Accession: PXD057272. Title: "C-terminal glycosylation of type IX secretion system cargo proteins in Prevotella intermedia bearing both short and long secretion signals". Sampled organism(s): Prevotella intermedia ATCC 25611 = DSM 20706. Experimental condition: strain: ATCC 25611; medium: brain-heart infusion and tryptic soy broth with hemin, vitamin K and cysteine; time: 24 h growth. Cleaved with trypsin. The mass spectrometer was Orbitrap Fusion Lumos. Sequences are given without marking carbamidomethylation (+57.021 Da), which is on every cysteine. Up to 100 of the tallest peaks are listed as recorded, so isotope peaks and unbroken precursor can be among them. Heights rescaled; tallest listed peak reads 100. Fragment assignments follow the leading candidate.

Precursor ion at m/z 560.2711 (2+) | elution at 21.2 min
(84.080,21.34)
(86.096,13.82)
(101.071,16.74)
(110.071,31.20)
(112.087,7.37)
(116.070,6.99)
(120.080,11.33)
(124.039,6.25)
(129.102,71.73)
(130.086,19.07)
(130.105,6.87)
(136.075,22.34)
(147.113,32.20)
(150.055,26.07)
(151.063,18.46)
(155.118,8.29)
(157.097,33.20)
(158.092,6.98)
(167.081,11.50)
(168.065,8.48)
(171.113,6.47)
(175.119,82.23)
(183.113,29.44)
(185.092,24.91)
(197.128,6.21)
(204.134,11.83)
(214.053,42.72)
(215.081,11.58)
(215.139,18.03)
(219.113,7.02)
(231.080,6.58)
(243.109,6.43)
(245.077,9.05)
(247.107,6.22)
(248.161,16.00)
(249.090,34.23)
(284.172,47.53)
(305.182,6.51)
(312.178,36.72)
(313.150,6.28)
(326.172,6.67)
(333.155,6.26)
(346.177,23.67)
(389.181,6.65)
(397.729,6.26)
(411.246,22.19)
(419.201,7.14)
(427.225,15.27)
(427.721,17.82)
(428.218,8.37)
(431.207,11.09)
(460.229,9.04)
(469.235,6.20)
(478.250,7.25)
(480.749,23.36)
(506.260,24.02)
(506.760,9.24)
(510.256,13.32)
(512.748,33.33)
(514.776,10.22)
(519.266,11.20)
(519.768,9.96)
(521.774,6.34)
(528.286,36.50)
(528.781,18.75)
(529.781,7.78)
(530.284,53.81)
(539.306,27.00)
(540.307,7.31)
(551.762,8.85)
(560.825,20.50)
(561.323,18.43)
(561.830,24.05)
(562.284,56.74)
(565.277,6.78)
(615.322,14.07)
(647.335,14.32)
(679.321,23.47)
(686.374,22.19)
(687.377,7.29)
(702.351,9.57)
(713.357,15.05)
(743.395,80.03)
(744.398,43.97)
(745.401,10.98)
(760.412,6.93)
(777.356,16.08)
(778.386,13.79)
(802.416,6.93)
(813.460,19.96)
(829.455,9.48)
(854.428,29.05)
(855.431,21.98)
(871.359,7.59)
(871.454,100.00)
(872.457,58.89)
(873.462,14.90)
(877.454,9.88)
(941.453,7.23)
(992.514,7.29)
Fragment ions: 175.119 (y1 +R), 312.178 (y2 +H), 411.246 (y3 +V), 539.306 (y4 +Q), 686.374 (y5 +F), 743.395 (y6 +G), 871.454 (y7 +Q), 249.090 (b2 +TM[Oxidation]), 158.092 (y1-NH3), 854.428 (y7-NH3), 427.721 (y7-NH3 2+), 185.092 (b2-CH4SO), 231.080 (b2-H2O), 313.150 (b3-CH4SO), 551.762 (p-NH3 2+), 333.155 (int QGF), 101.071 (Imm-Q), 110.071 (Imm-H), 112.087 (Imm-R-NH3), 120.080 (Imm-F), 540.307 (y4 isotope), 687.377 (y5 isotope), 744.398 (y6 isotope), 745.401 (y6 2nd isotope), 855.431 (y7-NH3 isotope), 872.457 (y7 isotope), 873.462 (y7 2nd isotope)
Candidate peptides:
1. TM[Oxidation]QGFQVHR [99%]
Mass error: -1.3 ppm | Intensity explained: 38% | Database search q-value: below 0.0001 | Observed mass: 1118.528 Da